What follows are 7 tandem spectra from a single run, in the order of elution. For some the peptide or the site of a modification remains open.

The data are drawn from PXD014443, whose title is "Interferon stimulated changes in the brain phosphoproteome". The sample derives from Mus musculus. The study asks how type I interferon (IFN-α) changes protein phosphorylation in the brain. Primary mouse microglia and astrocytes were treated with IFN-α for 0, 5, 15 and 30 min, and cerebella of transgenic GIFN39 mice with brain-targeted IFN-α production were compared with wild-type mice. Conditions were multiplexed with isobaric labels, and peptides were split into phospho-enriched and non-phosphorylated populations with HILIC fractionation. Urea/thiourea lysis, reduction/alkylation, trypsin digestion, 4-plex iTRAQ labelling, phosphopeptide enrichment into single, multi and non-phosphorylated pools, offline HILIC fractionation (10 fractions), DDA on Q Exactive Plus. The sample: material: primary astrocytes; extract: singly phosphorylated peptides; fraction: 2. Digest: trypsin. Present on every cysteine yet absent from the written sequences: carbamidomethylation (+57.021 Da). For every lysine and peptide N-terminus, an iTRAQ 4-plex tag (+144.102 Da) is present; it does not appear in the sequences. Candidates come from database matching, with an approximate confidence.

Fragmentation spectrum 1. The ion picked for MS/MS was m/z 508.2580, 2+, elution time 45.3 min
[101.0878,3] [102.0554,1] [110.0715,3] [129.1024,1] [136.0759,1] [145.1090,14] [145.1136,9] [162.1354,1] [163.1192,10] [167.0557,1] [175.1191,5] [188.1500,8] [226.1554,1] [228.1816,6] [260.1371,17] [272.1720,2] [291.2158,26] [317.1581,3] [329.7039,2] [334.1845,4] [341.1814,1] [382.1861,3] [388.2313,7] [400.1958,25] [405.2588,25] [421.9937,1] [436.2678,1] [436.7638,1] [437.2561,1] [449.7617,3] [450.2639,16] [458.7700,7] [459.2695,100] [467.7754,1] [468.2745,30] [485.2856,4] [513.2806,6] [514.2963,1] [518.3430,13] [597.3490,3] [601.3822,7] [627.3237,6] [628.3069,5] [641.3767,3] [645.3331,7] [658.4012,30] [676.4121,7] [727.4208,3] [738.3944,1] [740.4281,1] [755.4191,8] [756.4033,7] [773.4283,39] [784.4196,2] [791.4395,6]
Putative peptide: no peptide assigned

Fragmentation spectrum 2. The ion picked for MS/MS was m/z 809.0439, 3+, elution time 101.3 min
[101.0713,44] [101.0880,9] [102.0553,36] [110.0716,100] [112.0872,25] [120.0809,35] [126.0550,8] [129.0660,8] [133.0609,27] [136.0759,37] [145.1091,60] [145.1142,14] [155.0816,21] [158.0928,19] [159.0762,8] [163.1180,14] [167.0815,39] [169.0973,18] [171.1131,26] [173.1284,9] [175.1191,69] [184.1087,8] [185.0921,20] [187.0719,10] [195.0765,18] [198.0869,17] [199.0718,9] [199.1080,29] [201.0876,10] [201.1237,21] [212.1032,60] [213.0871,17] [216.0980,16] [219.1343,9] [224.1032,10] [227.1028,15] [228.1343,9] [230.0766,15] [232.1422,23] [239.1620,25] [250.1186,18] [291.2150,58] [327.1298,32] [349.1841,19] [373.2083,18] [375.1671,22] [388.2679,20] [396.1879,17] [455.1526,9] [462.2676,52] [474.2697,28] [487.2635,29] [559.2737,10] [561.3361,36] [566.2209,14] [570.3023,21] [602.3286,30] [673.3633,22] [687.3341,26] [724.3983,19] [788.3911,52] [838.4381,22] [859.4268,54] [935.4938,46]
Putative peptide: SLEQADAPTSQAGGVEAQS[Phospho]PGTV with an M+1 precursor (70%); something else (30%)
Peak annotations: tag ion = 145.1091, b7 = 859.4268, b6 = 788.3911, immonium Q = 101.0713, immonium E = 102.0553, b4 = 602.3286, b3 = 474.2697, b1 = 232.1422, b5 = 673.3633, y2-H2O = 201.1237, y4 = 373.2083, y2 = 219.1343

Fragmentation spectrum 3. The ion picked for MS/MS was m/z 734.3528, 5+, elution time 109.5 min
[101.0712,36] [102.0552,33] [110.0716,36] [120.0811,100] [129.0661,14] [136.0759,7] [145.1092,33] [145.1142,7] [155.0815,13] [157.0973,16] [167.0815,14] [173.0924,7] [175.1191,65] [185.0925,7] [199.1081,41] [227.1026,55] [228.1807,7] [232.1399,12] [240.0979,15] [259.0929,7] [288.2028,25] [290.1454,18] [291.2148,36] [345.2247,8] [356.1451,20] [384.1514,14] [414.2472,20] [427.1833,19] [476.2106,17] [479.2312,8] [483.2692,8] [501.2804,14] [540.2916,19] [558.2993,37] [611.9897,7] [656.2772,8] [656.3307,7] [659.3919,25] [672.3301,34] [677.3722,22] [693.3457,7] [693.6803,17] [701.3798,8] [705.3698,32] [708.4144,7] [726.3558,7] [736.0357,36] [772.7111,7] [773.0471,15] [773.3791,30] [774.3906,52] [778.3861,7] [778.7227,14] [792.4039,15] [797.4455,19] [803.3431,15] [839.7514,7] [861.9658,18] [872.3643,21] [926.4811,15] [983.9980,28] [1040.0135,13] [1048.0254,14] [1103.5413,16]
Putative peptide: SLS[Phospho]SGFSPEEAQQQDEEFEKKTPVGEDR with an M+1 precursor (80%); SLSS[Phospho]GFSPEEAQQQDEEFEKKTPVGEDR with an M+1 precursor (10%)
Peak annotations, taking the likeliest candidate: immonium F = 120.0811, y1 = 175.1191, PE internal = 227.1026, TP internal = 199.1081, b5-H3PO4 = 558.2993, immonium Q = 101.0712, y6 = 672.3301, tag ion = 145.1092, immonium E = 102.0552, b6-H3PO4 = 705.3698, y7 = 773.3791, y14(2+) = 983.9980, y9(2+) = 659.3919, b7-H2O = 872.3643, PEE internal = 356.1451, b3-H3PO4 = 414.2472, y11(2+) = 797.4455, PEEA internal = 427.1833, y2 = 290.1454, y12(2+) = 861.9658, y4 = 476.2106, VG internal = 157.0973, y16-NH3(2+) = 1103.5413, y13(2+) = 926.4811, b6 = 803.3431, b7-H3PO4 = 792.4039, SP-H2O internal = 167.0815, b4-H3PO4 = 501.2804, y15(2+) = 1048.0254, b1 = 232.1399, b5 = 656.2772, b2 = 345.2247, SP internal = 185.0925, y14(3+) = 656.3307, EE internal = 259.0929

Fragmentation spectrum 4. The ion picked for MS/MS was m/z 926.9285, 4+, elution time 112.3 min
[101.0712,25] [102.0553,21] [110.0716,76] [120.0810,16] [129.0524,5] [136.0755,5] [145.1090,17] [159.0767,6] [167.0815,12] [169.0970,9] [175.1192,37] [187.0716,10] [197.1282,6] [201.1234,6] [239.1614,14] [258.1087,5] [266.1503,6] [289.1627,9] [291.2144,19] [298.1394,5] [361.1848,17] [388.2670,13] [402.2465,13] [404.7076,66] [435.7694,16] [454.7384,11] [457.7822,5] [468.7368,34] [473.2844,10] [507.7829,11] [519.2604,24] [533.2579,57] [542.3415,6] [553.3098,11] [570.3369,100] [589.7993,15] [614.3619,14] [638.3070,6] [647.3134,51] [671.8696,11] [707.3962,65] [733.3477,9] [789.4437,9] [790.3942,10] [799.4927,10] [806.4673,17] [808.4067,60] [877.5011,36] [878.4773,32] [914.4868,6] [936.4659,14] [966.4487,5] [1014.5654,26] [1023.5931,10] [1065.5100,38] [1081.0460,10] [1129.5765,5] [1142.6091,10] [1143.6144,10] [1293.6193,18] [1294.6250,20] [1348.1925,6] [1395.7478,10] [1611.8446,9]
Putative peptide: RGTFSDQELDAQS[Phospho]LDDEDDSLQHAVHPALNR with an M+1 precursor (95%)
Chemical formula: C148[13C]3H236N46[15N]O60P
Bonds covered: 17 of 30
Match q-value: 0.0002
Order taken from the database: R1-D6, A11-L14, D15-D19, S20-L21
Peak annotations: y5 = 570.3369, immonium H = 110.0716, b6(2+) = 404.7076, y6 = 707.3962, b6 = 808.4067, b8(2+) = 533.2579, b10(2+) = 647.3134, b8 = 1065.5100, y1 = 175.1192, y8 = 877.5011, b7(2+) = 468.7368, y9 = 1014.5654, immonium Q = 101.0712, immonium E = 102.0553, b10+i = 1294.6250, b10 = 1293.6193, tag ion = 145.1090, y7 = 806.4673, immonium F = 120.0810, b9(2+) = 589.7993, b7 = 936.4659, y3 = 402.2465, y12(2+) = 671.8696, y9(2+) = 507.7829, y5-NH3 = 553.3098, y10+i = 1143.6144, b6-H2O = 790.3942, y4 = 473.2844, y10 = 1142.6091, DA internal = 187.0716, y7-NH3 = 789.4437, PA internal = 169.0970, y2 = 289.1627, SL internal = 201.1234, b10-H2O(2+) = 638.3070, GT internal = 159.0767, y17(2+) = 966.4487, QE internal = 258.1087

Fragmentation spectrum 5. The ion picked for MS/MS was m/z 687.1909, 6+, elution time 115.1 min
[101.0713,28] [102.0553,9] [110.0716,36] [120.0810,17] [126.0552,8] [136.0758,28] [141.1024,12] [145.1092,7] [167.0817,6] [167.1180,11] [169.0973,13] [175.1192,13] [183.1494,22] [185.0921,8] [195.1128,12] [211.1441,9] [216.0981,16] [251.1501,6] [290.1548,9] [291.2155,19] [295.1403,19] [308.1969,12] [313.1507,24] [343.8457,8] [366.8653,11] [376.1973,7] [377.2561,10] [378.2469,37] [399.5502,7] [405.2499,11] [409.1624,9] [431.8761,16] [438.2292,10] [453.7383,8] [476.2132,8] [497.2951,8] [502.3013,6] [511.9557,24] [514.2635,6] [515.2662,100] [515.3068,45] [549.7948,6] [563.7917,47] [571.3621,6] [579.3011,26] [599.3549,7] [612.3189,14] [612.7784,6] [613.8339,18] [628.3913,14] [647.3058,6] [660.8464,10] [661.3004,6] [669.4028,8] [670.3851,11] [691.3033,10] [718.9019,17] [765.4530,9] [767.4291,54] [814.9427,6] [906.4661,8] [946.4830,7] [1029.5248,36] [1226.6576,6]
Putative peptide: RYDPAQAT[Phospho]PPPPPLPSQYSQPAPPLSSSSLHIHSK with an M+1 precursor (95%)
Chemical formula: C177[13C]6H283N48[15N]2O56P
Bonds covered: 13 of 34
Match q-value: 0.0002
Order taken from the database: R1-D3, P4-Q6, T8-P9, P11-A22, P24-L25, S26-L30
Peak annotations: b8-H3PO4(2+) = 515.2662, y13(2+) = 767.4291, b9-H3PO4(2+) = 563.7917, y3 = 515.3068, y2 = 378.2469, b8-H3PO4 = 1029.5248, immonium H = 110.0716, immonium Q = 101.0713, immonium Y = 136.0758, b3 = 579.3011, y13(3+) = 511.9557, PSQ internal = 313.1507, PL-CO internal = 183.1494, PSQ-H2O internal = 295.1403, y1 = 291.2155, y10(2+) = 613.8339, y12(2+) = 718.9019, SQ internal = 216.0981, b10-H3PO4(2+) = 612.3189, y4 = 628.3913, PA internal = 169.0973, PP internal = 195.1128, PA-CO internal = 141.1024, PPL internal = 308.1969, PP-CO internal = 167.1180, PPPL internal = 405.2499, PSQYSQ internal = 691.3033, b11-H3PO4(2+) = 660.8464, b6(2+) = 438.2292, y5 = 765.4530, PL internal = 211.1441, b3(2+) = 290.1548, y3-H2O = 497.2951, PSQY internal = 476.2132, PS internal = 185.0921, PPPPPL internal = 599.3549, tag ion = 145.1092, b7 = 946.4830, PS-H2O internal = 167.0817, b10(2+) = 661.3004, PPPPL internal = 502.3013, y10 = 1226.6576, b9(2+) = 612.7784, LH internal = 251.1501

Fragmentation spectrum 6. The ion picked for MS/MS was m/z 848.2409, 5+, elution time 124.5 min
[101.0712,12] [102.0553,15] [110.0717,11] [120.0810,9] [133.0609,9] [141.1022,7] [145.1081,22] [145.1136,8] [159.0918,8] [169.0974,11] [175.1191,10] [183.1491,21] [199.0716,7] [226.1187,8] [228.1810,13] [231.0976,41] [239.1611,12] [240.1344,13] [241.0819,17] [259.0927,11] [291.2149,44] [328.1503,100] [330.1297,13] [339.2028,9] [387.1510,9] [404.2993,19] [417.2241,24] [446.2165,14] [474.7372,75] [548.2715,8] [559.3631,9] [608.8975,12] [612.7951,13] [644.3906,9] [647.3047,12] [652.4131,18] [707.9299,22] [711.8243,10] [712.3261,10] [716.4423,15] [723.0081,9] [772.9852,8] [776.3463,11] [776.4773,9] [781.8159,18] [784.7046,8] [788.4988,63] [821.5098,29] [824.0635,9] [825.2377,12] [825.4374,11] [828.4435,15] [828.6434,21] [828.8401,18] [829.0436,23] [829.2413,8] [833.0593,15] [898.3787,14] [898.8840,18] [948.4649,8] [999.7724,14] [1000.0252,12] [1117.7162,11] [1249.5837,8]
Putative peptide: WDKDDFES[Phospho]EEEDVKTTQPIQSVGKPSSIIK with an M+1 precursor (85%); WDKDDFES[Phospho]EEEDVKTTQ[Deamidated]PIQSVGKPSSIIK (15%)
Chemical formula: C170[13C]15H296N42[15N]5O63P
Bonds covered: 15 of 29
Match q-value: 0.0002
Order taken from the database: W1-D2, K3-D4, S8-D12, V13-Q17, G23-K24, P25-I28
Peak annotations, taking the likeliest candidate: b5(2+) = 474.7372, y6 = 788.4988, y1 = 291.2149, EE-CO internal = 231.0976, y13(2+) = 821.5098, b4(2+) = 417.2241, precursor-H3PO4(5+)+3i = 829.0436, y11-NH3(2+) = 707.9299, tag ion = 145.1081, precursor-H3PO4(5+)+i = 828.6434, y2 = 404.2993, precursor-H3PO4(5+)+2i = 828.8401, b12-H3PO4(2+)+i = 898.8840, y10(2+) = 652.4131, y18(3+) = 781.8159, EE-H2O internal = 241.0819, y11(2+) = 716.4423, immonium E = 102.0553, precursor-H3PO4(5+) = 828.4435, b12-H3PO4(2+) = 898.3787, b2 = 446.2165, b7(2+) = 612.7951, b8-H3PO4(2+) = 647.3047, y9(2+) = 608.8975, immonium Q = 101.0712, b10-H3PO4(2+) = 776.3463, y8 = 1117.7162, EE internal = 259.0927, b9-H3PO4(2+)+i = 712.3261, b9-H3PO4(2+) = 711.8243, y8(2+) = 559.3631, QPI internal = 339.2028, immonium F = 120.0810, QP internal = 226.1187, b6(2+) = 548.2715, immonium W = 159.0918, y12(2+) = 772.9852, b5 = 948.4649

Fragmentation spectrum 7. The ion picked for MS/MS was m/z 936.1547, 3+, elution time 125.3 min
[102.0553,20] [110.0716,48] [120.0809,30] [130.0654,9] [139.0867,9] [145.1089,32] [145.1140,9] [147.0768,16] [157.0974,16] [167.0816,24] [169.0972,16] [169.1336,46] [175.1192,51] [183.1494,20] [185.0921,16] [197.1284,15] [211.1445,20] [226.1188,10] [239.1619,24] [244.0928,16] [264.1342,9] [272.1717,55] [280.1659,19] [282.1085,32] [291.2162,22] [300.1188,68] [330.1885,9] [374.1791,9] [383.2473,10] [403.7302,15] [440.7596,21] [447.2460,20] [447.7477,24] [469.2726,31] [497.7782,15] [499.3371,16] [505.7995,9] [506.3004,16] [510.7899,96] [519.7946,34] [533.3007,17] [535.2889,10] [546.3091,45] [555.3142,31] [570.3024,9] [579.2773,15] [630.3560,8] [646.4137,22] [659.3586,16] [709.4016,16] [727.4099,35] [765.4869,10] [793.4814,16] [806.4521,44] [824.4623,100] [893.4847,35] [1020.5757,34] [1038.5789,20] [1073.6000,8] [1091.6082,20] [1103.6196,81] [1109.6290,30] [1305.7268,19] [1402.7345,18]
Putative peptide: KTQFSGTAPVPSDPLS[Phospho]PPLSASPR with an M+1 precursor (98%)
Chemical formula: C116[13C]6H198N31[15N]2O40P
Bonds covered: 11 of 23
Order taken from the database: K1-Q3, P9-S16, L19-S22
Peak annotations: y8 = 824.4623, b7-H2O(2+) = 510.7899, y11-H3PO4 = 1103.6196, PSD internal = 300.1188, y2 = 272.1717, y1 = 175.1192, PV-CO internal = 169.1336, b8-H2O(2+) = 546.3091, y8-H2O = 806.4521, y7 = 727.4099, y9-H3PO4 = 893.4847, b7-H2O = 1020.5757, b7(2+) = 519.7946, tag ion = 145.1089, PSD-H2O internal = 282.1085, b8(2+) = 555.3142, b6(2+) = 469.2726, immonium F = 120.0809, b8 = 1109.6290, y9-H3PO4(2+)+i = 447.7477, PS-H2O internal = 167.0816, b3 = 646.4137, b5(2+) = 440.7596, b8-H2O = 1091.6082, PL internal = 211.1445, b7 = 1038.5789, y9-H3PO4(2+) = 447.2460, PL-CO internal = 183.1494, y14-H3PO4 = 1402.7345, AP internal = 169.0972, y7-H2O = 709.4016, b4 = 793.4814, PS-CO internal = 157.0974, PS internal = 185.0921, y8-H2O(2+) = 403.7302, PV internal = 197.1284, a4 = 765.4869, y6 = 630.3560